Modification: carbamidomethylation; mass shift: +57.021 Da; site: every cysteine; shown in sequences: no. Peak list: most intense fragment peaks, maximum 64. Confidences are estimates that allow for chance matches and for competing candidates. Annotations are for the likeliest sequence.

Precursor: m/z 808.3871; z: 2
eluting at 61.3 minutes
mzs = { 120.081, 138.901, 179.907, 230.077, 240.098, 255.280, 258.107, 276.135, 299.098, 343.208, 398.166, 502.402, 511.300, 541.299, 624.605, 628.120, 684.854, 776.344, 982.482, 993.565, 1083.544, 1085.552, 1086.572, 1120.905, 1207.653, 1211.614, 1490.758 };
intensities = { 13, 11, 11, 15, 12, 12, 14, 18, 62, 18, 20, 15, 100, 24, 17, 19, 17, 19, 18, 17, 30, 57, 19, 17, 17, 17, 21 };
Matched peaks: y3 +PAR at 343.208, y5 +PA at 511.300, y9 at 982.482, y10 +T at 1083.544, y11 +Q at 1211.614, b2 +EQ at 258.107, b2-H2O at 240.098, imm(F) at 120.081
Candidate peptides:
  EQFQTEQDVPAPAR	fairly high
Elemental formula: C69H106N20O25; Mass error: -2.6 ppm; Bonds covered: 6 of 13; Precursor neutral mass: 1614.760 Da; Stretches of unproven order: E1-Q2, E6-V9, P10-A11, P12-R14

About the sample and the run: The sample is from Mus musculus. Recorded for this sample: strain: MC38; tumor type: colorectal cancer; extract: membrane-enriched fraction. Digest: trypsin. Instrument: Q Exactive; fragmentation: HCD.